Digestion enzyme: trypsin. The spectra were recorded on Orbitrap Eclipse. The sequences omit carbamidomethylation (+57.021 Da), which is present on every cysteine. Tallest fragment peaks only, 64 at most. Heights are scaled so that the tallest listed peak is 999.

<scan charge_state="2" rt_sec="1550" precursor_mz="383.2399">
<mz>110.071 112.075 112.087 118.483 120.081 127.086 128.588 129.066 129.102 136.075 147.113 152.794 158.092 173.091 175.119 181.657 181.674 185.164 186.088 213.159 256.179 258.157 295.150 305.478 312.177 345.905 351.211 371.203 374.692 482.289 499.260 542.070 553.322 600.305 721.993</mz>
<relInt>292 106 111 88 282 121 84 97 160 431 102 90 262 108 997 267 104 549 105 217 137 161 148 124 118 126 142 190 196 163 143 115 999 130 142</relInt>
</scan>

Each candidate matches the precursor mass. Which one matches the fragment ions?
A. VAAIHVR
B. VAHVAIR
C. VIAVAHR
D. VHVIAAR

C, VIAVAHR. The matched b and y ions number 1 for A, 1 for B, 5 for C and 1 for D.

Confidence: 0.90
Peak identities:
* 110.071 = immonium H
* 112.087 = immonium R-17
* 158.092 = y_1-17
* 175.119 = y_1
* 185.164 = a_2
* 213.159 = b_2
* 295.150 = y_2-17
* 312.177 = y_2
* 482.289 = y_4
* 553.322 = y_5